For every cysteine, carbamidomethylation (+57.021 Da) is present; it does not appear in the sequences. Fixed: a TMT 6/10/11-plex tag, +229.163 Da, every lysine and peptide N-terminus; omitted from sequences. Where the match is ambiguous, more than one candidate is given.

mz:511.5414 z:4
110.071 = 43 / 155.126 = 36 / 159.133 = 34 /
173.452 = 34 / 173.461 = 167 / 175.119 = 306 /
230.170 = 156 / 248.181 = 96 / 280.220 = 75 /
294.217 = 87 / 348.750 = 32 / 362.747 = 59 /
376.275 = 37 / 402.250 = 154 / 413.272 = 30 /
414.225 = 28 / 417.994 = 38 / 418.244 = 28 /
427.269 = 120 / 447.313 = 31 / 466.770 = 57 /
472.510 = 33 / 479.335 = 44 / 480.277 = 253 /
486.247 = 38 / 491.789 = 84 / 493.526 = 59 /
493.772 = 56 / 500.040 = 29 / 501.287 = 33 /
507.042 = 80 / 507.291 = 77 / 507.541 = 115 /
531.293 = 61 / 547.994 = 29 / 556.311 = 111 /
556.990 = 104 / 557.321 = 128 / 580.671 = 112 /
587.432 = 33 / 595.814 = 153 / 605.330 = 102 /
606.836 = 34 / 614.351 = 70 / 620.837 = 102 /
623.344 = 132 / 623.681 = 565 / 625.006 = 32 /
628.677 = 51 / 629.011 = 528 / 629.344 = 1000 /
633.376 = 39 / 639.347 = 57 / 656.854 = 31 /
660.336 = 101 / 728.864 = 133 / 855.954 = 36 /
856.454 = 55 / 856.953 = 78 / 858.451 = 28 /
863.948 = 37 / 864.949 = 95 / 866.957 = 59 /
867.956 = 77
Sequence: KHEEEEAKAER [0.99]
Modifications: only the fixed ones
Elemental formula: C79[13C]12H150N21[15N]3O28
Theoretical neutral mass: 2042.1365 Da
Error: -0.0 ppm
Matched intensity: 45%
Bond coverage: 9 of 10
Organism: Homo sapiens
Precursor neutral mass: 2042.136 Da
Residues the ladder does not order: A7-K8
Annotation: 110.07 H immonium | 175.12 y1 | 230.17 tag ion | 294.22 b1++ | 362.75 b2++ | 402.25 y5++ | 414.23 b6+++ | 427.27 b3++ | 466.77 y6++ | 486.25 y10+++ | 491.79 b4++ | 507.04 prec-H2O++++ | 507.29 prec-H2O++++ 13C | 507.54 prec-H2O++++ 13C2 | 531.29 y7++ | 556.31 b5++ | 556.99 b8+++ | 557.32 b8+++ 13C | 580.67 b9+++ | 587.43 b1 | 595.81 y8++ | 620.84 b6++ | 623.68 b10+++ | 660.34 y9++ | 728.86 y10++

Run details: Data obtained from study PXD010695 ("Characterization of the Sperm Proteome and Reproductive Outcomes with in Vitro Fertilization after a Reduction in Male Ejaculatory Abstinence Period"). The sample comes from Homo sapiens. Recorded for this sample: material: sperm from semen; clinical group: normal. Protein cleavage by trypsin. Mass spectrometer Orbitrap Fusion, fragmentation HCD.